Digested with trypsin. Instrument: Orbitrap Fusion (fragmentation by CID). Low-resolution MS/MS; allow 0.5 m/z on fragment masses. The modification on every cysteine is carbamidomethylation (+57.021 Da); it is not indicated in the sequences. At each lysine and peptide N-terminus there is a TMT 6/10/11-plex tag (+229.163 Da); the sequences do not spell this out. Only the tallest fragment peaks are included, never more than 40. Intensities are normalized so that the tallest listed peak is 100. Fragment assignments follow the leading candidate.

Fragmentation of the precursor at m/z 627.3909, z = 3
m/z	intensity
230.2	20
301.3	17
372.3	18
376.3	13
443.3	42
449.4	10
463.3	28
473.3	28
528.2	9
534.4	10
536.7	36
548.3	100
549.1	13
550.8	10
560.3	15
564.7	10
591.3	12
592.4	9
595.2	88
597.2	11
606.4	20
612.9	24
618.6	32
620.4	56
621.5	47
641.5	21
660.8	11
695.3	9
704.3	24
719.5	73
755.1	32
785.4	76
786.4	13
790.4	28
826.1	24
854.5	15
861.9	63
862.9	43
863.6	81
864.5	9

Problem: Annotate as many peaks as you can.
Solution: y1 +K (376.3), y2 +P (473.3), y3 +S (560.3), y5 +PQ (785.4), y7 2+ +PK (620.4), y9 2+ +PT (719.5), y10 2+ +A (755.1), y11 2+ +A (790.4), b1 +A (301.3), b2 +A (372.3), b3 +A (443.3), b5 +PT (641.5), b7 2+ +PK (548.3), b8 2+ +P (597.2), b9 2+ +Q (660.8), b10 2+ +S (704.3), y5 isotope (786.4)

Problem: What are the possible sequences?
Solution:
- AAAPTPKPQSPK - 99%

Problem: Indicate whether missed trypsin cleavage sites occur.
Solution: No, none.

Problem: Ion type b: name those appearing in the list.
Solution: b1, b2, b3, b5, b7, b8, b9 and b10.

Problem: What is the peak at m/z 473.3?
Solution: Peak m/z 473.3 -> y2: the last 2 residues (PK), charge 1+.